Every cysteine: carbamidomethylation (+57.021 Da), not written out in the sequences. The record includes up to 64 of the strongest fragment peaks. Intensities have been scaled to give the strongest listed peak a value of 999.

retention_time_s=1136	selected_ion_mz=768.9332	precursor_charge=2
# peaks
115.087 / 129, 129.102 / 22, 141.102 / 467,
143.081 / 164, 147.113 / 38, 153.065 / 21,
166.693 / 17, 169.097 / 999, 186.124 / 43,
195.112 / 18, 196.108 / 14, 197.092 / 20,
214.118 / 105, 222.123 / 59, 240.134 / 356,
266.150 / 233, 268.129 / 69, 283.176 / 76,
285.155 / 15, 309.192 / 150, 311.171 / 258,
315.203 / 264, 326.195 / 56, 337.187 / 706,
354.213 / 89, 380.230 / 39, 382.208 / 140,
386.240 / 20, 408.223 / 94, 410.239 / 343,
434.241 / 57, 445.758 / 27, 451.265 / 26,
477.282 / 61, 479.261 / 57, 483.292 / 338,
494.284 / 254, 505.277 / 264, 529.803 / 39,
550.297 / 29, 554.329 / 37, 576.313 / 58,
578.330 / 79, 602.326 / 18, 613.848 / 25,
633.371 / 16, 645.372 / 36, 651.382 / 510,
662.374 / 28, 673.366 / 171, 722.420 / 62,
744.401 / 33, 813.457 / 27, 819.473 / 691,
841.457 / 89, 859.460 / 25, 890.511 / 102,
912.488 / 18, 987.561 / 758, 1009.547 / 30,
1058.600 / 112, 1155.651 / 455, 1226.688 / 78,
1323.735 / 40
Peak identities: 147.113 y1 +K | 315.203 y3 +PA | 386.240 y4 +A | 483.292 y5 +P | 554.329 y6 +A | 651.382 y7 +P | 722.420 y8 +A | 819.473 y9 +P | 410.239 y9^2 | 890.511 y10 +A | 445.758 y10^2 | 987.561 y11 +P | 494.284 y11^2 | 1058.600 y12 +A | 529.803 y12^2 | 1155.651 y13 +P | 578.330 y13^2 | 1226.688 y14 +A | 613.848 y14^2 | 1323.735 y15 +P | 662.374 y15^2 | 143.081 b2 +AA | 214.118 b3 +A | 311.171 b4 +P | 382.208 b5 +A | 479.261 b6 +P | 550.297 b7 +A | 129.102 y1-H2O | 196.108 b3-H2O | 115.087 a2 | 186.124 a3 | 283.176 a4 | 354.213 a5 | 451.265 a6 | 141.102 int AP-CO | 169.097 int AP | 240.134 int AAP | 266.150 int PAP | 337.187 int APAP | 434.241 int PAPAP | 505.277 int PAPAPA
Proposed peptide: AAAPAPAPAPAPAPAPAK
Match confidence: 99%
Modified residues: none; Formula: C71H113N19O19; Calculated monoisotopic mass: 1535.8460 Da; Share of listed intensity explained: 88%; Bond coverage: 15 of 17; Measured neutral mass: 1535.852 Da; Stretches of unproven order: P16-A17

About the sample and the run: The material is from Homo sapiens. Experimental condition: clinical group: histologically normal; time: adult; material: esophagus; extract: basic reversed-phase peptide fractionation; method: basic reversed-phase fractionation, LTQ Orbitrap Velos; fraction: 16. Fragmentation was done with HCD.